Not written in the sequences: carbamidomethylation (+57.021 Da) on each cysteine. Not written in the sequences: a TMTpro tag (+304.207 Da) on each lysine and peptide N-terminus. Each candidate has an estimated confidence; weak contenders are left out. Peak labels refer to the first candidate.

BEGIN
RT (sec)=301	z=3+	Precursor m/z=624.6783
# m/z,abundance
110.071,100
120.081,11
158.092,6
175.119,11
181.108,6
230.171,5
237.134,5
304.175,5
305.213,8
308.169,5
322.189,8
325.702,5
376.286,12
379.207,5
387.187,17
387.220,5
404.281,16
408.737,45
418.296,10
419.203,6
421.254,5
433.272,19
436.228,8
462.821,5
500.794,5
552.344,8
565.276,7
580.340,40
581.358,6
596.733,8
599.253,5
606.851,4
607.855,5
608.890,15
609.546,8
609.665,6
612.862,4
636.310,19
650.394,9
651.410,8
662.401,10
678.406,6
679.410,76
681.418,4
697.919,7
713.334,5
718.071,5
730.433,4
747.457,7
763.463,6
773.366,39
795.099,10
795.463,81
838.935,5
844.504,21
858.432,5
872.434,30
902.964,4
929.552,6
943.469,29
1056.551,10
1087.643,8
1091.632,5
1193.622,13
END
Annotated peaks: Imm-H 110.071; Imm-F 120.081; y1-NH3 158.092; y1 175.119; int. VH 237.134; y2-H2O 304.175; intact tag 305.213; int. AVH 308.169; y2 322.189; int. AVHA 379.207; y6^2 387.187; b4^2 408.737; y3-NH3 419.203; int. VHLA 421.254; b1 433.272; y3 436.228; b6^2 500.794; a2 552.344; y4 565.276; b2 580.340; y5 636.310; a3 651.410; b3 679.410; y6 773.366; y7 872.434; b5 929.552; y8 943.469; y9 1056.551; y10 1193.622
Ranked matches:
* QFVHLAVHAENFR [99%]
Modifications: only the fixed ones; Monoisotopic mass: 1871.0127 Da; Explained intensity: 63%; Bonds covered: 12 of 12; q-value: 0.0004; Residues whose order the peaks leave open: none

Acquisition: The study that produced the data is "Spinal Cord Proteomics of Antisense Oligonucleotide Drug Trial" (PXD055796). This one is from Homo sapiens. Sample conditions: run type: fraction series; material: spinal cord tissue; extract: high-pH reversed-phase peptide fraction; fraction: 05. Digested with trypsin. The peptide ions were fragmented by HCD; the mass spectrometer was Orbitrap Astral.